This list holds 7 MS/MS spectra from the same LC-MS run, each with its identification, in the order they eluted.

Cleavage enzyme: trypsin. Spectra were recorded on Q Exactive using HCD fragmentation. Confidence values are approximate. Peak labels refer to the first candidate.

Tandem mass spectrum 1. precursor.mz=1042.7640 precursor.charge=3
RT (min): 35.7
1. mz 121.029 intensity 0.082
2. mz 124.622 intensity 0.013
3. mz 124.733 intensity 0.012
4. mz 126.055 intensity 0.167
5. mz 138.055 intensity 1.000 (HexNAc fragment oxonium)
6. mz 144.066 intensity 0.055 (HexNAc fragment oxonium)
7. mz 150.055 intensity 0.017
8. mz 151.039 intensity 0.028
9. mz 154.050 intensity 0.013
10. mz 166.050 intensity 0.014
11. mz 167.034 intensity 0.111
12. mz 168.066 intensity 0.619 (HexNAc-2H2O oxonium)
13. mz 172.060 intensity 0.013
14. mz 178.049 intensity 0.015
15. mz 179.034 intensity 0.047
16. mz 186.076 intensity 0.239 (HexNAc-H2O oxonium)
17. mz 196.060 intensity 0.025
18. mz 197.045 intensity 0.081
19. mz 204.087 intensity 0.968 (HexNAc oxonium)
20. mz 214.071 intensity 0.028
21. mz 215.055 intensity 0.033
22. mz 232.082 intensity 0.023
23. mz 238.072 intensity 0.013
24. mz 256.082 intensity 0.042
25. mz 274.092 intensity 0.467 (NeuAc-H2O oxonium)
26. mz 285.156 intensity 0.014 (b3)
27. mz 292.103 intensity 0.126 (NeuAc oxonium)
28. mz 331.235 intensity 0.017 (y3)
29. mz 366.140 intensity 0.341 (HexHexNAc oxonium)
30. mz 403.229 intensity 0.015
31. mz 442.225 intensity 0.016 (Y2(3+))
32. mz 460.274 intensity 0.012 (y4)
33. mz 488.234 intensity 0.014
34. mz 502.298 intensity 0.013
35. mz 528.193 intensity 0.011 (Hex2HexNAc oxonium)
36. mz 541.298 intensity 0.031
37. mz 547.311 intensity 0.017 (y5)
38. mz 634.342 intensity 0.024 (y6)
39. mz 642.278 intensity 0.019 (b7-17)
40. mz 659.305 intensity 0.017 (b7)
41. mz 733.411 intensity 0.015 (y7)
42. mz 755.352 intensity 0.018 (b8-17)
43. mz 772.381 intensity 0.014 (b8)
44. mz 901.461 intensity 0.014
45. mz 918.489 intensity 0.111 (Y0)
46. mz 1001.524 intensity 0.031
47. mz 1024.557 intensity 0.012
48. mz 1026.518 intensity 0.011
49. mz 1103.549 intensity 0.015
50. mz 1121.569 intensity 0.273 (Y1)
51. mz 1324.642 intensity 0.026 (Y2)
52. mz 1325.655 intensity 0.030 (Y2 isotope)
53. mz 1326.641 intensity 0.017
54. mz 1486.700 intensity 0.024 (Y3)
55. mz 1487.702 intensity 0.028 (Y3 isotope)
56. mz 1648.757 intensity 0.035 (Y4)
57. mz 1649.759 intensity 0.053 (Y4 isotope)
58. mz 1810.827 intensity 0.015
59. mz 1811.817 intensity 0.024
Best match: ANVSSEALK, glycosylated (about 2206 Da of glycan, composition uncertain), taking the precursor as the M+2 isotope peak
Confidence: fairly confident
Observed mass: 3125.270 Da

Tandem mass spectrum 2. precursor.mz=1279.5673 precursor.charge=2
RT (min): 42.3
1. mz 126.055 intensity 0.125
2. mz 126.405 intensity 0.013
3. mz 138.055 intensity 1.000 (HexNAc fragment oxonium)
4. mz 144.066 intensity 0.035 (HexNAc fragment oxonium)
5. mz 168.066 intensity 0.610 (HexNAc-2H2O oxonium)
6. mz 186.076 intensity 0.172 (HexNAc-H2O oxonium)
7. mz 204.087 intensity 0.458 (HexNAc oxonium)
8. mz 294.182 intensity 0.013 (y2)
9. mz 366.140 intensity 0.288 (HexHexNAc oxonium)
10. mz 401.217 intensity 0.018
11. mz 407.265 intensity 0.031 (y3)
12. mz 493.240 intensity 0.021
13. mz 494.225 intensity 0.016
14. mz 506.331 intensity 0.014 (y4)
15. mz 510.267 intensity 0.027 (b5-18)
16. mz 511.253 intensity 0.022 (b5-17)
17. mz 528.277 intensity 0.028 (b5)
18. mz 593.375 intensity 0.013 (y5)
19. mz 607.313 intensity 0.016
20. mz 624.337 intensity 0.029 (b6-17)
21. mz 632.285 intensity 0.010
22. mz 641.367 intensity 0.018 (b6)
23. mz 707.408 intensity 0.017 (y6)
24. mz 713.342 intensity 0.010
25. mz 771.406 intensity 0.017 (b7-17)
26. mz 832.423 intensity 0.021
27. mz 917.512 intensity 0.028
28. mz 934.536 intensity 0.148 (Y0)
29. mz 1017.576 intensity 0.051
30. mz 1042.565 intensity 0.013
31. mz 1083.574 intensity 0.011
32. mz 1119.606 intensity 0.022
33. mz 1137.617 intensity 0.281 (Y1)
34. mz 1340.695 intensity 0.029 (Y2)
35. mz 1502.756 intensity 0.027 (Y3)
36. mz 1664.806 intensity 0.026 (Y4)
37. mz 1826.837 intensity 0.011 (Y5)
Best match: LN(+1622.58)NSVIFK at M+1
Confidence: fairly confident
Explained intensity: 90%; Observed mass: 2557.120 Da (M+1 peak)

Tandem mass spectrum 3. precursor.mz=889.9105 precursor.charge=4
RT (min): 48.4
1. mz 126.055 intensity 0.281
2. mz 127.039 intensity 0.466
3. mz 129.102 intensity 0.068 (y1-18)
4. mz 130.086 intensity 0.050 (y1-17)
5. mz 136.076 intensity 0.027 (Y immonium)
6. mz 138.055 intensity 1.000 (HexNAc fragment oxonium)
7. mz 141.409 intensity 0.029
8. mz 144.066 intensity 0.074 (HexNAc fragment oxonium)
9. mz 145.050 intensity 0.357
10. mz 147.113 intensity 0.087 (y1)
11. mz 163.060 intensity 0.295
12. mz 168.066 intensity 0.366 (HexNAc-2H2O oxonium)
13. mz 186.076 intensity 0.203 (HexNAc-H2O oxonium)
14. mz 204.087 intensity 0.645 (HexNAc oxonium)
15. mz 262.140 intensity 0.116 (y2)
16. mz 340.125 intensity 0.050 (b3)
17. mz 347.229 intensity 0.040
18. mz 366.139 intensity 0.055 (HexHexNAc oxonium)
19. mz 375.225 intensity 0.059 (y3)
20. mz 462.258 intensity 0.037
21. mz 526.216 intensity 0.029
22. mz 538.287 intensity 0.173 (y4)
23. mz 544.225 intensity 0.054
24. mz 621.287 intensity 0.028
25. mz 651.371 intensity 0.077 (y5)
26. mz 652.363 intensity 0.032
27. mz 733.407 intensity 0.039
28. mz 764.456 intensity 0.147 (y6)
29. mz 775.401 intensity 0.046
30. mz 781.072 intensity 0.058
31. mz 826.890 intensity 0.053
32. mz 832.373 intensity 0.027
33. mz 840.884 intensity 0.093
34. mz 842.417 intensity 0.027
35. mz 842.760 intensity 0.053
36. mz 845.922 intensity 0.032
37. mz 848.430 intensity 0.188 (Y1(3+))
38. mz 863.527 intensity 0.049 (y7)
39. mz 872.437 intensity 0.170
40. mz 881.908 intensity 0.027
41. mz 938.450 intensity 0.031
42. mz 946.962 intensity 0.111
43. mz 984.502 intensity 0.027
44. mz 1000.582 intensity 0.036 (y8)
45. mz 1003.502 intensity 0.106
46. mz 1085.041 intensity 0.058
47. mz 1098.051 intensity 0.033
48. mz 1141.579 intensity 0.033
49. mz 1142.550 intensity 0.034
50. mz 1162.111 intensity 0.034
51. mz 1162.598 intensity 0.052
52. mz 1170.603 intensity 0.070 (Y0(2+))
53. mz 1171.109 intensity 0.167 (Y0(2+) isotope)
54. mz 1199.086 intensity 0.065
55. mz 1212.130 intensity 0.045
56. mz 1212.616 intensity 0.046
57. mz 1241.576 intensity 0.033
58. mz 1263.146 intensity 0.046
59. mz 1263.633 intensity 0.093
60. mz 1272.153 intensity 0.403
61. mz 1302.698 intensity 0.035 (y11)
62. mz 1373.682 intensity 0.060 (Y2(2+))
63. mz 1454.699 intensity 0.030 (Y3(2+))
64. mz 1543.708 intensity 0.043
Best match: SDHVN(+1216.42)RTEVSTNHVLIYLDK
Confidence: fairly confident
Explained intensity: 52%; Observed mass: 3555.613 Da

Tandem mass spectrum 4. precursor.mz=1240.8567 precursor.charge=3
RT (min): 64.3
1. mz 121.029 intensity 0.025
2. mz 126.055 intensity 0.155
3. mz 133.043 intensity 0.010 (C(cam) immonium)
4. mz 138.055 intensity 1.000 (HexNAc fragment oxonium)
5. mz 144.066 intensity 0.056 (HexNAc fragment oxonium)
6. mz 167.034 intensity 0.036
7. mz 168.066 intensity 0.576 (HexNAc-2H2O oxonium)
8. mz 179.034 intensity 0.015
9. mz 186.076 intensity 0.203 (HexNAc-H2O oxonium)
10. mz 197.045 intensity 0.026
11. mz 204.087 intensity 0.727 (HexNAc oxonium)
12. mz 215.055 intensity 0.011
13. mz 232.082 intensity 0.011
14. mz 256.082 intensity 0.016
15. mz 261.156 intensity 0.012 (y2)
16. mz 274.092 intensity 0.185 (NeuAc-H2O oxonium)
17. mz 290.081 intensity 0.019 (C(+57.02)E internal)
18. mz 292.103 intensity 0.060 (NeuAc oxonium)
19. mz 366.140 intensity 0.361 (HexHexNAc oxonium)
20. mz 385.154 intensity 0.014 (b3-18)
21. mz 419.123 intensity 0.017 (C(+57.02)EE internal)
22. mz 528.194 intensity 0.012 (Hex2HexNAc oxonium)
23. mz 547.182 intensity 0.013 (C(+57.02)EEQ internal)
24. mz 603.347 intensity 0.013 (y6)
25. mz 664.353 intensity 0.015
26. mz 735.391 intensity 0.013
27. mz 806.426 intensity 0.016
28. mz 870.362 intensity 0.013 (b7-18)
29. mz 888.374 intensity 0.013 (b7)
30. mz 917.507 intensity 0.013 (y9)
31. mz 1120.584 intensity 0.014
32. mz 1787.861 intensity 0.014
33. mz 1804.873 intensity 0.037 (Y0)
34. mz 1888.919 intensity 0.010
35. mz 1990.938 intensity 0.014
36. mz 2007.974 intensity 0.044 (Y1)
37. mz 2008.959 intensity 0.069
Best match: EIC(+57.02)EEQVNSLAASIN(+1913.68)K at M+2
Confidence: fairly confident
Explained intensity: 88%; Observed mass: 3719.548 Da (M+2 peak)

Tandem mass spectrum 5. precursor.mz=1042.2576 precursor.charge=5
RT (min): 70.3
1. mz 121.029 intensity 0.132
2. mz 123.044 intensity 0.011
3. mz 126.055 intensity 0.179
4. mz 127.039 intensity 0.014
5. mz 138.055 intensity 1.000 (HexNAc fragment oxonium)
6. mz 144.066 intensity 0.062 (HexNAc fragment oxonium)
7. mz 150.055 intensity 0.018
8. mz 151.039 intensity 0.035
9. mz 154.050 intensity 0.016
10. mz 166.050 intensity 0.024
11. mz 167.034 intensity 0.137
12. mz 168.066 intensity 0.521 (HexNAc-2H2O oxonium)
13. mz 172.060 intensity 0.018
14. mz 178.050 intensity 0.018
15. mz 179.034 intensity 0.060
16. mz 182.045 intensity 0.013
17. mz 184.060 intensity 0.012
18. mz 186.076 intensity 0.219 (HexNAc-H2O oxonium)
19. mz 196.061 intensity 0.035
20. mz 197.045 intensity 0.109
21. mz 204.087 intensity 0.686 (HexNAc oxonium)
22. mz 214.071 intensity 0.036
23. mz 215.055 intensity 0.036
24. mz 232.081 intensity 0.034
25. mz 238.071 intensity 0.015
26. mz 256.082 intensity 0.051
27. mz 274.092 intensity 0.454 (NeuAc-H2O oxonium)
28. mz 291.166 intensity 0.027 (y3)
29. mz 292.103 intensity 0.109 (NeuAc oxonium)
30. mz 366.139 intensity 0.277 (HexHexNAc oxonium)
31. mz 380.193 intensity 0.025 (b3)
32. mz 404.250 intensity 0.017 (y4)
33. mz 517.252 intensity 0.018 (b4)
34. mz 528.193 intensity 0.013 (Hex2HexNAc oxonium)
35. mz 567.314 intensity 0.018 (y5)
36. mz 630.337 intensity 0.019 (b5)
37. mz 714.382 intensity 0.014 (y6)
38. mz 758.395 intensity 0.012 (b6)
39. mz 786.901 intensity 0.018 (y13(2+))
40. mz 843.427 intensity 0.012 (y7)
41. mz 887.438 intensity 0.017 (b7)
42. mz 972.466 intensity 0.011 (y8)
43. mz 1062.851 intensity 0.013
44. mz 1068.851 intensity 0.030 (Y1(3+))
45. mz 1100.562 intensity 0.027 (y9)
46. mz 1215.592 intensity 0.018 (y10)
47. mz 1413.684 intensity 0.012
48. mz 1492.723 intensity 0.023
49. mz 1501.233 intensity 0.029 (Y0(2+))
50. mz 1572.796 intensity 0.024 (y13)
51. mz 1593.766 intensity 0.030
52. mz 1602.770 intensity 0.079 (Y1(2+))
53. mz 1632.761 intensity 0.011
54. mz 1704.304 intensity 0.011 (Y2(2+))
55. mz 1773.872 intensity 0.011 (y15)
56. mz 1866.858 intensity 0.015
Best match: ELHHLQEQN(+2204.77)VSNPFLDKEEFYIGSK at M+1
Confidence: fairly confident
Explained intensity: 77%; Observed mass: 5206.252 Da (M+1 peak)

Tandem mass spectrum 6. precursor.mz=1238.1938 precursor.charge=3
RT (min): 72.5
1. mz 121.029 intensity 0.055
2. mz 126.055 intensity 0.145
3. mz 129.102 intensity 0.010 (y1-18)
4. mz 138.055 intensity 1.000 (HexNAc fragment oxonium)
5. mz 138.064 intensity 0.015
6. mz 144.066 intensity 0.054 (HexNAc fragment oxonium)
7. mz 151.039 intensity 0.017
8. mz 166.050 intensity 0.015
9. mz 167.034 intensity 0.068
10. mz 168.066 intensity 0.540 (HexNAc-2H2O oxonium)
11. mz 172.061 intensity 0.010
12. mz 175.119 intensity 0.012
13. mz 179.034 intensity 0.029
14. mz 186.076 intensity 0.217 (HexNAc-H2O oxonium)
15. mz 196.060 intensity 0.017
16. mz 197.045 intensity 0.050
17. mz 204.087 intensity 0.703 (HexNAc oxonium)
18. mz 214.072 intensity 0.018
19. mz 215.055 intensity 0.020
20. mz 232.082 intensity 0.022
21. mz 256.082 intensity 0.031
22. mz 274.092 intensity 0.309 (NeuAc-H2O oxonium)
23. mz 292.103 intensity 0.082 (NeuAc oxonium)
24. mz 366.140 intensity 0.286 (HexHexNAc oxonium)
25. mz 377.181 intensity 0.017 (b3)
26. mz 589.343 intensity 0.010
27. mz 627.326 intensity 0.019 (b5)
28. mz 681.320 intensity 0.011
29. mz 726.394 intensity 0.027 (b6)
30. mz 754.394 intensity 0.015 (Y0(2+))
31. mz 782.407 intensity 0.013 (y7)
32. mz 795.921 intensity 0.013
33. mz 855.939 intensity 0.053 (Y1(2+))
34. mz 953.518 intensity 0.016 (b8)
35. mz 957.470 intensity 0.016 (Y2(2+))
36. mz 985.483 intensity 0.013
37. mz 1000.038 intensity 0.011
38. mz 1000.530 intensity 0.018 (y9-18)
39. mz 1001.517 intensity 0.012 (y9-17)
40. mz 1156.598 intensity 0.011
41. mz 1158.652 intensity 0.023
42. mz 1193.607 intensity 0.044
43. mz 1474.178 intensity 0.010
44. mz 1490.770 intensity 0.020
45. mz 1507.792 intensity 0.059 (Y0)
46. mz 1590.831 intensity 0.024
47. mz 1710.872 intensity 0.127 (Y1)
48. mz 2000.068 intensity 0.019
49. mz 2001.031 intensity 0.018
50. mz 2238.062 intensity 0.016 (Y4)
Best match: TFQIHVN(+2204.77)ISYTGK
Confidence: fairly confident
Explained intensity: 83%; Observed mass: 3711.560 Da

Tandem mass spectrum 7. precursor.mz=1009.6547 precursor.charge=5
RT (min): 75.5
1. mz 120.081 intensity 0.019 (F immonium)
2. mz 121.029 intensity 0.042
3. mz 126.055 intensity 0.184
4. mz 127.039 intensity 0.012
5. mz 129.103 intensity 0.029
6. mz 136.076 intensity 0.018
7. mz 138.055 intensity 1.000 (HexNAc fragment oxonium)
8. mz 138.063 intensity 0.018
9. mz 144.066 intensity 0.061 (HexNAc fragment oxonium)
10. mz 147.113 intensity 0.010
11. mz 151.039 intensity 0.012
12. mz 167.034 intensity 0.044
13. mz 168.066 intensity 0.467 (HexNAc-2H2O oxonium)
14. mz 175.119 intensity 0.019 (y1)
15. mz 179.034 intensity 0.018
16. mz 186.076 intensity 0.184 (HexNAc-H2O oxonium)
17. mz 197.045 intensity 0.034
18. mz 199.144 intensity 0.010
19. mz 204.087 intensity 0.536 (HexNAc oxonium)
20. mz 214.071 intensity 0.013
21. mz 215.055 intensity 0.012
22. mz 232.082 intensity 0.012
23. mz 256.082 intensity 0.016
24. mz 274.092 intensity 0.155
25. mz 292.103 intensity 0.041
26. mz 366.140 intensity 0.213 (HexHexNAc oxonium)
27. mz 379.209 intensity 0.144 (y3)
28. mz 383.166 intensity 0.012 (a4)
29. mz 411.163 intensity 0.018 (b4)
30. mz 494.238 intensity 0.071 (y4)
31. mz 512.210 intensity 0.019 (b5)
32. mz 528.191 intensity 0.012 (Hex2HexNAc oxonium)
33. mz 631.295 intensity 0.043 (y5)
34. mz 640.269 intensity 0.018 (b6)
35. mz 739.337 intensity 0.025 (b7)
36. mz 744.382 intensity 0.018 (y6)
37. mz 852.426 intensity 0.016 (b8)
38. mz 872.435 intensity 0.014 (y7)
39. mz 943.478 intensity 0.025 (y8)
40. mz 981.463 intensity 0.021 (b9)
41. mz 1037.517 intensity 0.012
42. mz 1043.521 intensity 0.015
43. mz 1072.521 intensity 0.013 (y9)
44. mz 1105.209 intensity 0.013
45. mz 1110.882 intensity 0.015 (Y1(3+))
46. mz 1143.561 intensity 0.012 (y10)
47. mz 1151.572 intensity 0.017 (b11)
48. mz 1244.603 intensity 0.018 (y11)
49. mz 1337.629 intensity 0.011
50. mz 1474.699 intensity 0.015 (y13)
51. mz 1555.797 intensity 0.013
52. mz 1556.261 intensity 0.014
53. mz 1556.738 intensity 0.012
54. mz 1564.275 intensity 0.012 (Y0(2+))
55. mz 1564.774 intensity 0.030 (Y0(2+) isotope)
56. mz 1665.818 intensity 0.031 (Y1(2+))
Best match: GDTHTQVLEGLKFNLTETAEAQIHDGFR carrying about 1915 Da of N-glycan of unsettled composition, taking the precursor as the M+2 isotope peak
Confidence: fairly confident
Observed mass: 5043.237 Da